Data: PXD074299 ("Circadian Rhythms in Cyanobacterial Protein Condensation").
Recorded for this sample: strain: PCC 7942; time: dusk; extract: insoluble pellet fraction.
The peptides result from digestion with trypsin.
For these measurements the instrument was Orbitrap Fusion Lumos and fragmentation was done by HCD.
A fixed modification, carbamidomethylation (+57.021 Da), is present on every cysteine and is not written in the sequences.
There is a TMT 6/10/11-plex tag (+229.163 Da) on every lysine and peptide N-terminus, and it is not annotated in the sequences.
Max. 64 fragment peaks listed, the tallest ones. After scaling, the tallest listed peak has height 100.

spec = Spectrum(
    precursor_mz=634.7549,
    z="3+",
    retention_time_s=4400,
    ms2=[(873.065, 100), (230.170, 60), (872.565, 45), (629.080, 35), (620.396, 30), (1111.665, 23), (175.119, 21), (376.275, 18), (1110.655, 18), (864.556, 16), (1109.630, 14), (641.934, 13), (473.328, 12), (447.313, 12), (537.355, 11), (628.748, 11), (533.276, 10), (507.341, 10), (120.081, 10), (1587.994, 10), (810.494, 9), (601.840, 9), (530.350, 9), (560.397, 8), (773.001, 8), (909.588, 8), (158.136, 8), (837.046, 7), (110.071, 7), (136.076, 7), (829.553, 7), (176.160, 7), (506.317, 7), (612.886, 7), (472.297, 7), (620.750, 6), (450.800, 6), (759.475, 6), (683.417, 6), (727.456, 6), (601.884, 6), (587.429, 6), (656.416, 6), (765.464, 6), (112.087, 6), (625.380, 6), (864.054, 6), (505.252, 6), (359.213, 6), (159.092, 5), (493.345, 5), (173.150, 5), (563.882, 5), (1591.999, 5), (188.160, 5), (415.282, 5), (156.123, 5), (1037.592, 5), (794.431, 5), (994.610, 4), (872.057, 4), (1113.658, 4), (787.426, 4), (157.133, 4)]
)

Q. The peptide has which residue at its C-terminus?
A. That is lysine (K).

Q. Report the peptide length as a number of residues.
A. Number of residues: 10.

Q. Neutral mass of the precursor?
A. With 1.00728 as the proton mass, (m/z − 1.00728) × 3 = 1901.243 Da.

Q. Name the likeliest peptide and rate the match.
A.
#1 KIEAIIRPFK	very high

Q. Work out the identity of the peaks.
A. 230.170: intact tag, 629.080: precursor-NH3+++, 620.396: y3, 376.275: y1, 641.934: b7++, 537.355: y7++, 628.748: precursor-H2O+++, 507.341: b5++, 120.081: imm(F), 829.553: b3, 506.317: y2-NH3, 450.800: b4++, 759.475: y4-NH3, 587.429: b1, 112.087: imm(R-NH3), 563.882: b6++, 415.282: b3++